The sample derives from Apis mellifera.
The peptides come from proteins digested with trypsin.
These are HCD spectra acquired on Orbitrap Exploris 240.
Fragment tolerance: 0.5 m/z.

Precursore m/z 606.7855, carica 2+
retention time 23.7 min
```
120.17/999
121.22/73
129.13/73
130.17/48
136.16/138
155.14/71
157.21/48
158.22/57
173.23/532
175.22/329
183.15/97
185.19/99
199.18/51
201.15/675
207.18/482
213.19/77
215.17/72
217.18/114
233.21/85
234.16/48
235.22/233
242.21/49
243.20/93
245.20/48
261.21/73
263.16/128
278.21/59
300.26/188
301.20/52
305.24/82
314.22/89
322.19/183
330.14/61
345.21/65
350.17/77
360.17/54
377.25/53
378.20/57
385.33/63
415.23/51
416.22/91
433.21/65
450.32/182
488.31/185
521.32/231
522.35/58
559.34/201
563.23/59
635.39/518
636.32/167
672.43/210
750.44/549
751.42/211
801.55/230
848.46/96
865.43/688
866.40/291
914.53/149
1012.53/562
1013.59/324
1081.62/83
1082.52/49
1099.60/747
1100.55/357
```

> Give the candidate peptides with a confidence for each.
ISFDDNAQFR (confidence 99%)

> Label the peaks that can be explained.
175.22 (y1) | 322.19 (y2) | 450.32 (y3) | 521.32 (y4) | 635.39 (y5) | 750.44 (y6) | 865.43 (y7) | 1012.53 (y8) | 1099.60 (y9) | 201.15 (b2) | 157.21 (y1-H2O) | 158.22 (y1-NH3) | 305.24 (y2-NH3) | 848.46 (y7-NH3) | 1081.62 (y9-H2O) | 183.15 (b2-H2O) | 330.14 (b3-H2O) | 173.23 (a2) | 120.17 (imm F) | 522.35 (y4+i) | 636.32 (y5+i) | 751.42 (y6+i) | 866.40 (y7+i) | 1013.59 (y8+i) | 1100.55 (y9+i)

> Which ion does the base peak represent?
The peak at m/z 120.17 is the ion imm F, which here means the immonium ion of phenylalanine.

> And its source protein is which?
Succinate--CoA ligase [GDP-forming] subunit beta, mitochondrial (LOC725169, A0A7M7L8V2), residues 1470 to 1479.